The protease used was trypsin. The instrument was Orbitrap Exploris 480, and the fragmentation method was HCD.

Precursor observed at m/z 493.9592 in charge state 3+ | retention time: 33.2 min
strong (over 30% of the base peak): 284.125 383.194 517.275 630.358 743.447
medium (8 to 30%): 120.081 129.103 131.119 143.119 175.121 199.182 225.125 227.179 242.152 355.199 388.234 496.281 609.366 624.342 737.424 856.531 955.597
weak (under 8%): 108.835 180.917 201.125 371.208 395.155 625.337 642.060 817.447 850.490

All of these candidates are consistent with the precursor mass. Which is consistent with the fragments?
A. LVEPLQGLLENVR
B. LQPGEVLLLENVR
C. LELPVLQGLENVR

B, i.e. LQPGEVLLLENVR. Totals of matched b and y ions: 7 for A, 10 for B and 5 for C.

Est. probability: 99%
Identified fragments:
- y1, 175.121
- internal LL-CO, 199.182
- b2-NH3, 225.125
- internal LL, 227.179
- b2, 242.152
- internal PGE, 284.125
- y3-NH3, 371.208
- internal PGEV, 383.194
- y3, 388.234
- internal PGEVL, 496.281
- y4, 517.275
- internal PGEVLL, 609.366
- b6, 624.342
- y5, 630.358
- b7, 737.424
- y6, 743.447
- y7, 856.531
- y8, 955.597